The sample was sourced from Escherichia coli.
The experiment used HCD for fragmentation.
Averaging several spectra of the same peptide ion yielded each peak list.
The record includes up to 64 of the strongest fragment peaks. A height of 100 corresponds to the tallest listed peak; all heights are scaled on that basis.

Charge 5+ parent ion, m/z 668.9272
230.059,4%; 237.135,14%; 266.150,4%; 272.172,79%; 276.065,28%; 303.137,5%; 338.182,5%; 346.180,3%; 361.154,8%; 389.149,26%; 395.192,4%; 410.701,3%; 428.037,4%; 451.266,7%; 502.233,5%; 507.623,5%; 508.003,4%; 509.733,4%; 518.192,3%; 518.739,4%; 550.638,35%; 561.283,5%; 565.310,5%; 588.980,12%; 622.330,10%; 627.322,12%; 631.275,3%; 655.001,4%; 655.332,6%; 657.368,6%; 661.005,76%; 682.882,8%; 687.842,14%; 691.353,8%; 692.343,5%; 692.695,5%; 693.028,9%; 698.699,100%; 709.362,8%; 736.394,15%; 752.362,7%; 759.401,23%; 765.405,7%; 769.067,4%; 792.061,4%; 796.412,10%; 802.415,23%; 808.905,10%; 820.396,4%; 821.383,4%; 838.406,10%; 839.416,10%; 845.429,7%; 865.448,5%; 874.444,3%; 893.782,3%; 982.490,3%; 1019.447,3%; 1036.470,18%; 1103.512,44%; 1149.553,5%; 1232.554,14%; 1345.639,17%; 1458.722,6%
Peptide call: HVTLNGSEES[+79.9663]IITDDERPFVAHRPSAVQR [0.80]; else HVTLNGSEESIIT[+79.9663]DDERPFVAHRPSAVQR [0.20]
Too few site-determining ions to place the modification firmly.
Annotation (best match): b2 at 237.135, b3 at 338.182, b7-H2O++ at 346.180, b8-H2O++ at 410.701, b4 at 451.266, y13+++ at 507.623, b10-H3PO4++ at 518.739, y14+++ at 550.638, b5 at 565.310, y15+++ at 588.980, b6 at 622.330, y16+++ at 627.322, y6 at 657.368, y17+++ at 661.005, y12++ at 682.882, b7-H2O at 691.353, b7-NH3 at 692.343, y18+++ at 698.699, b7 at 709.362, y19+++ at 736.394, y20+++ at 792.061, b8-H2O at 820.396, b8-NH3 at 821.383, b8 at 838.406, b8 M+1 at 839.416, y17-NH3++ at 982.490, b10-H3PO4 at 1036.470, b11-H3PO4 at 1149.553